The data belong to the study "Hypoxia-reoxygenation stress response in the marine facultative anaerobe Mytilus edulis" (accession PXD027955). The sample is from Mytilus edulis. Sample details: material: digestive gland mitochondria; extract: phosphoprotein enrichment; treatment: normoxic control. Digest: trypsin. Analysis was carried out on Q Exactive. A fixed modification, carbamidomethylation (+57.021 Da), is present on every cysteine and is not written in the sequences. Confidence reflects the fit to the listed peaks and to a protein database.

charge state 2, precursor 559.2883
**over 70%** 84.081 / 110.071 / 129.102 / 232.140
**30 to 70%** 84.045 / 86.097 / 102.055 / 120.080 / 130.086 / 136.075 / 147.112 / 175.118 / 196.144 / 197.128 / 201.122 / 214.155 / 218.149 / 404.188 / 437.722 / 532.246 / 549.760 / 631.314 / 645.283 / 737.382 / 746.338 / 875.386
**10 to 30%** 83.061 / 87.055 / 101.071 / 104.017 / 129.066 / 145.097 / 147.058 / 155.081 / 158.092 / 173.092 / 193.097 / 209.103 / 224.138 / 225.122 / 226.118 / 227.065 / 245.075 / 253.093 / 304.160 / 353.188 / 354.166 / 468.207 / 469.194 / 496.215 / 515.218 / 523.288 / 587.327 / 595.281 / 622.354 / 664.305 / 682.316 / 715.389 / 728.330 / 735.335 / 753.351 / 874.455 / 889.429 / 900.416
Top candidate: ATAHDVSAFAK
Assignment confidence: high
Theoretical neutral mass: 1116.5564 Da
Matched intensity: 42%
Backbone bonds with an ion: 9 of 10
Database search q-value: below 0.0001
Source protein: DNAJC10 (MEDL_41270, A0A8S3TCF6)
Location: 105-115
Species: Mytilus edulis
Neutral mass: 1116.562 Da
Residues the ladder does not order: A1-T2
Peak assignments: 129.102 y1-H2O | 84.081 K-NH3 immonium | 110.071 H immonium | 120.080 F immonium | 147.112 y1 | 437.722 y8²⁺ | 130.086 y1-NH3 | 737.382 y7 | 201.122 y2-NH3 | 218.149 y2 | 735.335 b8-H2O | 155.081 b2-H2O | 753.351 b8 | 145.097 a2 | 496.215 b5 | 595.281 b6 | 622.354 y6 | 226.118 b3-H2O | 523.288 y5 | 682.316 b7 | 173.092 b2 | 900.416 b9 | 664.305 b7-H2O